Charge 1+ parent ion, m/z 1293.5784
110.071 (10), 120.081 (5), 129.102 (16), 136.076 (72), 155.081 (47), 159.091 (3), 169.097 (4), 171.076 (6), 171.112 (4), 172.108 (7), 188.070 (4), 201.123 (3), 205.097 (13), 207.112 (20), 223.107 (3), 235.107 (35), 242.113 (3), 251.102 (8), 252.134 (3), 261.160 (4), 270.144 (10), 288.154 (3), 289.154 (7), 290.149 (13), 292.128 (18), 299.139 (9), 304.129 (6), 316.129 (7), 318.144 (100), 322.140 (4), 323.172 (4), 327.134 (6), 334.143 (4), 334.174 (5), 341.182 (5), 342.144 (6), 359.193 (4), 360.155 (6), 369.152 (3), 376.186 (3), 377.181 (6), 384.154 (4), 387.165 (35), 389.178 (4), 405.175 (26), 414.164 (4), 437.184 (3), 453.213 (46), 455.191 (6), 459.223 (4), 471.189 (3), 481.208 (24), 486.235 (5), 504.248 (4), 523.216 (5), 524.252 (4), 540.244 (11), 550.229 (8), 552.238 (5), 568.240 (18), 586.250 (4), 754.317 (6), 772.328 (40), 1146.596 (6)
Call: AYSTVPGYYSW
Match probability: 0.99
Modifications: none | Mass error: -0.2 ppm | Intensity explained: 50% | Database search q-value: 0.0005 | Neutral mass: 1292.571 Da
Explained peaks: 205.097 y1+, 292.128 y2+, 455.191 y3+, 772.328 y6+, 235.107 b2+, 322.140 b3+, 437.184 y3-H2O+, 754.317 y6-H2O+, 504.248 b5-H2O+, 207.112 a2+, 270.144 internal STV-H2O, 288.154 internal STV, 318.144 internal PGY, 384.154 internal GYY, 414.164 internal YYS, 471.189 internal GYYS, 481.208 internal PGYY, 568.240 internal PGYYS, 136.076 imm(Y), 159.091 imm(W)

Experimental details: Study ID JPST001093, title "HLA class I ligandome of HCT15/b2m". Taxonomy: Homo sapiens. Immunopeptidomics study profiling the HLA class I ligandome (peptides presented by HLA class I) of the colorectal cancer cell line HCT15 carrying beta-2-microglobulin (HCT15/b2m). HLA class I complexes were immunoprecipitated with the W6/32 antibody and the eluted peptides analysed by LC-MS/MS; a single run is deposited. No protease was used to prepare these peptides. Spectrometer: Q Exactive.